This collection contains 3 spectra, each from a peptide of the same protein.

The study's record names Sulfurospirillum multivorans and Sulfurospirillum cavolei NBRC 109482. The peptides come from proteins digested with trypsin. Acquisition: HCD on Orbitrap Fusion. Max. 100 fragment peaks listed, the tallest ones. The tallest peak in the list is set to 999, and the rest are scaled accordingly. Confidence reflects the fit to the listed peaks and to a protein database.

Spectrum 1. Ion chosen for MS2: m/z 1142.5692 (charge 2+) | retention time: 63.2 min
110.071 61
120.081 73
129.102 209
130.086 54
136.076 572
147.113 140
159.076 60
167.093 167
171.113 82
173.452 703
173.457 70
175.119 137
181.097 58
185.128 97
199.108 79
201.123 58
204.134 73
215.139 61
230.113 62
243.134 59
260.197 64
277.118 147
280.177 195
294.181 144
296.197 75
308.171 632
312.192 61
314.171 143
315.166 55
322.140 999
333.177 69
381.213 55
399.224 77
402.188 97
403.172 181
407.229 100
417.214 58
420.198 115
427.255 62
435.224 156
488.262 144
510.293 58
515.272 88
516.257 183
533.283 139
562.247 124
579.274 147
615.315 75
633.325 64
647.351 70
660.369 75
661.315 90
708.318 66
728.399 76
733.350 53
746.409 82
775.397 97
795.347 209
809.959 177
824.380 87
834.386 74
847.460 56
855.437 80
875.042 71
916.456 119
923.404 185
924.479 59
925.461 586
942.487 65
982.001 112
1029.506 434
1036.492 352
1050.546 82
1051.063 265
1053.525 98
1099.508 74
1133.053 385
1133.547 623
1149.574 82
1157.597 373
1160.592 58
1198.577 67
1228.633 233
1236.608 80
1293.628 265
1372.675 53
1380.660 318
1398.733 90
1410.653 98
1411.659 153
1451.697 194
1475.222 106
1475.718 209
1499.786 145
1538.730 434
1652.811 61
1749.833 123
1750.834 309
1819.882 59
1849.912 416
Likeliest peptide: SAYLPTLSASGSILQSESSETR
How sure: very high, 99%
Competing matches: -
Ion assignments:
Imm-Y 136.076
b2 159.076
PT-CO internal 171.113
y1 175.119
PT-H2O internal 181.097
PT internal 199.108
LS internal 201.123
TL internal 215.139
LPT-H2O internal 294.181
LPT internal 312.192
b3 322.140
PTLS internal 399.224
a4 407.229
b4-H2O 417.214
b4 435.224
y5-NH3 562.247
y5 579.274
b6-H2O 615.315
b6 633.325
y6 708.318
b7-H2O 728.399
b7 746.409
y7 795.347
y18-H2O++ 916.456
y8 923.404
y18++ 925.461
y19++ 982.001
y9 1036.492
y10 1149.574
y11 1236.608
y12 1293.628
y13 1380.660
y14 1451.697
y15 1538.730
y18 1849.912

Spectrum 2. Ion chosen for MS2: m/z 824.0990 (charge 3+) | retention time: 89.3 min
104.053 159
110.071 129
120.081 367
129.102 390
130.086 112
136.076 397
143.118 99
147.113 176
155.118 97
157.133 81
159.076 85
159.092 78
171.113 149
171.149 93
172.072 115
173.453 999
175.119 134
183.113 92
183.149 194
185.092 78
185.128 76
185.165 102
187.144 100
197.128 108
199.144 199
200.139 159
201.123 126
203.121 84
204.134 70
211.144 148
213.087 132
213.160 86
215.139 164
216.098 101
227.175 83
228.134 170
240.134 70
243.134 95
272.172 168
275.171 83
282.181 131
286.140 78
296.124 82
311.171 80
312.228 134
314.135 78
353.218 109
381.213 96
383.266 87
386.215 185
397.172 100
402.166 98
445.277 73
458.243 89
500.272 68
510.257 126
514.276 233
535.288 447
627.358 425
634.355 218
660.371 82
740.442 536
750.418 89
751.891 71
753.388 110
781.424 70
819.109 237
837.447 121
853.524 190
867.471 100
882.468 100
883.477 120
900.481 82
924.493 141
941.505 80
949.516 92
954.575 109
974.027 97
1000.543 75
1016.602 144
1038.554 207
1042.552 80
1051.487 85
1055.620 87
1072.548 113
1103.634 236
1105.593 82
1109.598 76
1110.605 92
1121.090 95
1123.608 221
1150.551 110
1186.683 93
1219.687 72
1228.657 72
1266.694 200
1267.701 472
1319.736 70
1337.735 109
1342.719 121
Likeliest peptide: SAQGGLASVLGMMPDTTILLQNPR
How sure: very high, 99%
Competing matches: -
Ion assignments:
Imm-M 104.053
b2 159.076
y1 175.119
GGL internal 228.134
y2 272.172
PDT-H2O internal 296.124
PDT internal 314.135
y3 386.215
y4 514.276
y5 627.358
y11++ 634.355
y6 740.442
b9-H2O 753.388
y7 853.524
b11 941.505
y8 954.575
y9 1055.620
b12 1072.548
y11 1267.701

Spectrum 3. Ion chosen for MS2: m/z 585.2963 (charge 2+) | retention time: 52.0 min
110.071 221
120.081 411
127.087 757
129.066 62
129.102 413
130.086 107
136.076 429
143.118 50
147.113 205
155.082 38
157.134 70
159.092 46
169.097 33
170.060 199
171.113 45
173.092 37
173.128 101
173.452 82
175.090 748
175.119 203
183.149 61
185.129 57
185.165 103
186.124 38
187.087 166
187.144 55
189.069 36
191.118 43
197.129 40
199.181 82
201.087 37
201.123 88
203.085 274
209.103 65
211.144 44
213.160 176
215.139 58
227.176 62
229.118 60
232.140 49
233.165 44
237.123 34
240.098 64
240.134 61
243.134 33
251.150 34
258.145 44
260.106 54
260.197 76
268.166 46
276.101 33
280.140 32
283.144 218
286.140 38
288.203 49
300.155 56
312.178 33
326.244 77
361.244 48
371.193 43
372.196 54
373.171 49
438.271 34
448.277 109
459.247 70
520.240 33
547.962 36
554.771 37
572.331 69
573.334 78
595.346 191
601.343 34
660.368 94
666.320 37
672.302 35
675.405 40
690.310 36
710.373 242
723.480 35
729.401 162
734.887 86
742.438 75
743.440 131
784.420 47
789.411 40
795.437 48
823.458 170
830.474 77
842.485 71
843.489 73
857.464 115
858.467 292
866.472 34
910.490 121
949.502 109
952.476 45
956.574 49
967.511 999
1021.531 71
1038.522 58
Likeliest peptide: AMGSLDFSTIK
How sure: very high, 99%
Competing matches: -
Ion assignments:
Imm-F 120.081
y1-H2O 129.102
y1-NH3 130.086
y1 147.113
a2 175.090
b2 203.085
GSL-H2O internal 240.134
GSL internal 258.145
b3 260.106
y2 260.197
MGS internal 276.101
y3 361.244
GSLD internal 373.171
y4 448.277
y5 595.346
y6 710.373
y7 823.458
y8 910.490
y9-H2O 949.502
y9 967.511

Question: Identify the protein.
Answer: Outer membrane efflux protein (SMUL_2423, A0AA86ANS2, Sulfurospirillum multivorans).

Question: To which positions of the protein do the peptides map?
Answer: SAYLPTLSASGSILQSESSETR (85-106), SAQGGLASVLGMMPDTTILLQNPR (224-247), AMGSLDFSTIK (439-449).

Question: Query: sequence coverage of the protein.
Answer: 13%, that is 57 of 452 residues.